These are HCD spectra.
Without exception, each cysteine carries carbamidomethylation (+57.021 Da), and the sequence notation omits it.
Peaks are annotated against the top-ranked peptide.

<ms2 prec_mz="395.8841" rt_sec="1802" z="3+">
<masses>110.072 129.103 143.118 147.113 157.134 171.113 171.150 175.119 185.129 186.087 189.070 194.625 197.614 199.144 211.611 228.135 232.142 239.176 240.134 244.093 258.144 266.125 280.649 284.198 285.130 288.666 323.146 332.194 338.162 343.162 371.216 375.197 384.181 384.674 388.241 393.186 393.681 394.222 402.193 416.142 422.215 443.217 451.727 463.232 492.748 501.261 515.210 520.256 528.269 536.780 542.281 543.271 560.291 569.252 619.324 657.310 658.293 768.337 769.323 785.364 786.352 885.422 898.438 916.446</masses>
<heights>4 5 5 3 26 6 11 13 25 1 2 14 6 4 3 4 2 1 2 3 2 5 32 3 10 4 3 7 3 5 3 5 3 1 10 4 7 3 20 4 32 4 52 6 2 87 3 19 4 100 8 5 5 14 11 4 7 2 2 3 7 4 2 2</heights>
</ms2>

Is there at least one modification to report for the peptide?
Nope.

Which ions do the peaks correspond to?
143.118 [int. AV-28] | 157.134 [a2] | 171.113 [int. AV] | 171.150 [int. VV-28] | 175.119 [y1] | 185.129 [b2] | 194.625 [y3(2+)] | 199.144 [int. VV] | 228.135 [int. VQ] | 244.093 [int. QD] | 280.649 [y5(2+)] | 284.198 [b3] | 338.162 [y6(2+)] | 343.162 [int. VQD] | 371.216 [y3-17] | 388.241 [y3] | 393.186 [y7-18(2+)] | 393.681 [y7-17(2+)] | 402.193 [y7(2+)] | 416.142 [int. QDGD] | 443.217 [y8-17(2+)] | 451.727 [y8(2+)] | 492.748 [y9-17(2+)] | 501.261 [y9(2+)] | 528.269 [y10-17(2+)] | 536.780 [y10(2+)] | 542.281 [y5-18] | 543.271 [y5-17] | 560.291 [y5] | 657.310 [y6-18] | 658.293 [y6-17] | 785.364 [y7-18] | 786.352 [y7-17] | 885.422 [y8-17]

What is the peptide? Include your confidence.
IAVVQDGDGRR
Reliability: 0.99
Not ruled out: none

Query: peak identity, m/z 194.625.
m/z 194.625 is due to y3(2+), that is, the last 3 residues (GRR), charge 2+.

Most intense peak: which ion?
At m/z 536.780 the ion is y10(2+), which denotes the last 10 residues (AVVQDGDGRR), charge 2+.